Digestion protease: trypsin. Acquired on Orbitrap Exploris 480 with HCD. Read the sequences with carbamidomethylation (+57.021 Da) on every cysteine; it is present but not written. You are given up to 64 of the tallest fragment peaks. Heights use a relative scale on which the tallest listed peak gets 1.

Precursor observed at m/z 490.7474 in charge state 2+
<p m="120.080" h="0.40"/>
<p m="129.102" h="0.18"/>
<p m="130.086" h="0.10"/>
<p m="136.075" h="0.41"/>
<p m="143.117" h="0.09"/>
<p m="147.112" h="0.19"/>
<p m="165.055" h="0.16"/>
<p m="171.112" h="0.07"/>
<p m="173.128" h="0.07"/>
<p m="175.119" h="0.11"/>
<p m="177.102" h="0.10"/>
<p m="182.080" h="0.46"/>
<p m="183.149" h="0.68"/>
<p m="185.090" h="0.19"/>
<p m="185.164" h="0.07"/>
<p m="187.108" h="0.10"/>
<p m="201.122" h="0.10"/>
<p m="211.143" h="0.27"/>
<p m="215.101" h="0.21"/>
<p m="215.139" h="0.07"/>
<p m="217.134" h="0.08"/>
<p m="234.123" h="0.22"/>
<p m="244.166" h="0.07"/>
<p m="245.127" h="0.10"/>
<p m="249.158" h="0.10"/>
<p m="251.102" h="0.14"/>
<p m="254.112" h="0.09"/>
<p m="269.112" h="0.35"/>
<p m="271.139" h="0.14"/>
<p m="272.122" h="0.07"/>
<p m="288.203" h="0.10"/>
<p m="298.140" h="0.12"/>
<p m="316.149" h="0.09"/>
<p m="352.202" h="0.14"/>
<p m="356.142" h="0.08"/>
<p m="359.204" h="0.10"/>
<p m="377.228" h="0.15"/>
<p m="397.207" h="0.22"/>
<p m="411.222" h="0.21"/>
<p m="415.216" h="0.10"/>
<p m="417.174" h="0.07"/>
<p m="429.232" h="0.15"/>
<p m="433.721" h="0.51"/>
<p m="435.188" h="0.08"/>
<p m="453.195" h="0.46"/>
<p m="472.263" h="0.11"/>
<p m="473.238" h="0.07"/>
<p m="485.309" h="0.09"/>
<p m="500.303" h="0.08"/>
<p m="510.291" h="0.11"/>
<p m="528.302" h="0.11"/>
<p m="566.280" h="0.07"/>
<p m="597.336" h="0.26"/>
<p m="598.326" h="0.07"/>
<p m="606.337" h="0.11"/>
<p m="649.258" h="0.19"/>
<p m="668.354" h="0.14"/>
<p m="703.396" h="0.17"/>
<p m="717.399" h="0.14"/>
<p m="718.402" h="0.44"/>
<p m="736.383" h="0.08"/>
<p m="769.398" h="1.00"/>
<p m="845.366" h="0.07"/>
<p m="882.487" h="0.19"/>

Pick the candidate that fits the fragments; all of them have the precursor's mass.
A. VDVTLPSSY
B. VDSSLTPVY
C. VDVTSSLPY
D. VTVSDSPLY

A, VDVTLPSSY. Per candidate, the matched b and y ions number 8 for A, 2 for B, 4 for C and 2 for D.

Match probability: 98%
What each peak is: 182.080 y1 | 269.112 y2 | 356.142 y3 | 453.195 y4 | 566.280 y5 | 215.101 b2 | 415.216 b4 | 528.302 b5 | 251.102 y2-H2O | 435.188 y4-H2O | 397.207 b4-H2O | 510.291 b5-H2O | 187.108 a2 | 500.303 a5 | 254.112 internal PSS-H2O | 272.122 internal PSS | 298.140 internal DVT-H2O | 316.149 internal DVT | 429.232 internal DVTL | 136.075 immonium Y